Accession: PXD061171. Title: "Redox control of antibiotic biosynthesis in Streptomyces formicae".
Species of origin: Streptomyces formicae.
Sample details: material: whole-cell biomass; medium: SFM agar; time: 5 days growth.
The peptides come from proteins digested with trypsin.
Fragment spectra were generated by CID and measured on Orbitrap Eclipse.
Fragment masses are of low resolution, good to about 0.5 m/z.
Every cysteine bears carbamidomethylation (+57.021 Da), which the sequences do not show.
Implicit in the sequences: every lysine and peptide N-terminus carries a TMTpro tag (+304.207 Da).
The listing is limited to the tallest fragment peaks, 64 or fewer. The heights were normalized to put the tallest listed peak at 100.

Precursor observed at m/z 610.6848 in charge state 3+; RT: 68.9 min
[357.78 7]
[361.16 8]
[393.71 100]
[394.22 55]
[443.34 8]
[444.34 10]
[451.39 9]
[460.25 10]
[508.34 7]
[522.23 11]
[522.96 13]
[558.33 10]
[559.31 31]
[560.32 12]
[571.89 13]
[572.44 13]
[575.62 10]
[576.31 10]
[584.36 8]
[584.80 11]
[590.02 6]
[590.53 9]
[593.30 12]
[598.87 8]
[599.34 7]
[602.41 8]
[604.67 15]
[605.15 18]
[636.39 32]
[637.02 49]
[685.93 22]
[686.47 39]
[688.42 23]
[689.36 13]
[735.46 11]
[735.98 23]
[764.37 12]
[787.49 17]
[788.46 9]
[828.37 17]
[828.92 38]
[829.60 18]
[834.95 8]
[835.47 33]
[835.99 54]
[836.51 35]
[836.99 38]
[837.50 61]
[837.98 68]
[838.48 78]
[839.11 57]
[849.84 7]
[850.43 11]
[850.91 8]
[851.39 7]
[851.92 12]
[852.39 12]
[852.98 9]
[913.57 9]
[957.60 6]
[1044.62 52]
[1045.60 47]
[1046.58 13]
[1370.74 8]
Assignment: RPLDSGLVEVVGER
Probability: 0.99
Modifications: only the fixed ones | Precursor error: -0.3 ppm | Bond coverage: 10 of 13 | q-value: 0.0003 | Source protein: Mycothiol-dependent maleylpyruvate isomerase metal-binding domain-containing protein (KY5_5801, A0A291QGI3) | Position in protein: 237-250 | Residues whose order the peaks leave open: R1-P2, L3-D4, G6-L7
Marked peaks: 361.16 (y3) | 394.22 (y7^2+) | 443.34 (y4-NH3) | 460.25 (y4) | 522.23 (b7^2+) | 558.33 (b2) | 559.31 (y5) | 560.32 (y5 13C) | 636.39 (b9^2+) | 637.02 (y12^2+) | 688.42 (y6) | 689.36 (y6 13C) | 735.46 (b11^2+) | 764.37 (b12^2+) | 787.49 (y7) | 788.46 (y7 13C) | 828.92 (b13^2+) | 913.57 (b6-NH3) | 957.60 (y9) | 1044.62 (y10) | 1370.74 (b10)